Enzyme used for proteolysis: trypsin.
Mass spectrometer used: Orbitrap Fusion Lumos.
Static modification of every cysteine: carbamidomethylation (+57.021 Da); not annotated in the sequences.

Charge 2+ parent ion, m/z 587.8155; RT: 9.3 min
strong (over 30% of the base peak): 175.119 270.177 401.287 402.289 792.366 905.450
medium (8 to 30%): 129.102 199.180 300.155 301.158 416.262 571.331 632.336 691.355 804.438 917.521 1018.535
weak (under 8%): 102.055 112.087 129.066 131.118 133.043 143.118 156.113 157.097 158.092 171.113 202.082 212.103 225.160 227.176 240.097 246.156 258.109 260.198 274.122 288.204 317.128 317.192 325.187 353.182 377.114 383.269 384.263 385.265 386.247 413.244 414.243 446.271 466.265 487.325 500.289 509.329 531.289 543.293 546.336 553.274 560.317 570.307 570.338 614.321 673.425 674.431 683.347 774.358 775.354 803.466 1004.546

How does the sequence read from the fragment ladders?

Precursor m/z 587.8155, charge 2+, neutral mass 1173.616 Da.

Starting from water plus a proton (19.018), the y series reads from the C-terminus:
y1 175.119: +156.101 = R
y2 246.156: +71.037 = A
y3 317.192: +71.036 = A
y4 416.262: +99.070 = V
y5 531.289: +115.027 = D
y6 632.336: +101.047 = T
y7 792.366: +160.030 = C(+57.02)
y8 905.450: +113.084 = L/I
y9 1018.535: +113.085 = L/I
Between the last y ion and the whole peptide (MH+): 156.09 = a gap consistent with R, or G + V

b series read N-terminus first; origin at a proton (1.007):
b(n) 157.097: +156.090 = a gap consistent with R, or G + V
b(n) 383.269: +226.172 = maybe L/I + L/I
b(n) 543.293: +160.024 = C(+57.02)

Putting the steps together: {156.090}LLCTDVAAR. This is not a full sequence. L = Leu or Ile.

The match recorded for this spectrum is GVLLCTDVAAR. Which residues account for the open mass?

- GV: calculated 156.090, observed 156.090
Its calculated mass is 1173.618 Da, and the precursor gives 1173.616.

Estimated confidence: 0.99
Assignments:
| m/z | ion |
|---|---|
| 792.366 | y7 |
| 175.119 | y1 |
| 905.450 | y8 |
| 632.336 | y6 |
| 416.262 | y4 |
| 129.102 | a2 |
| 199.180 | internal LL-CO |
| 1018.535 | y9 |
| 143.118 | internal VA-CO |
| 157.097 | b2 |
| 531.289 | y5 |
| 227.176 | internal LL |
| 317.192 | y3 |
| 158.092 | y1-NH3 |
| 171.113 | internal VA |
| 246.156 | y2 |
| 274.122 | internal LC |
| 133.043 | imm. C(cam) |
| 377.114 | internal CTD |
| 614.321 | y6-H2O |
| 774.358 | y7-H2O |
| 112.087 | imm. R-NH3 |
| 543.293 | b5 |
| 383.269 | b4 |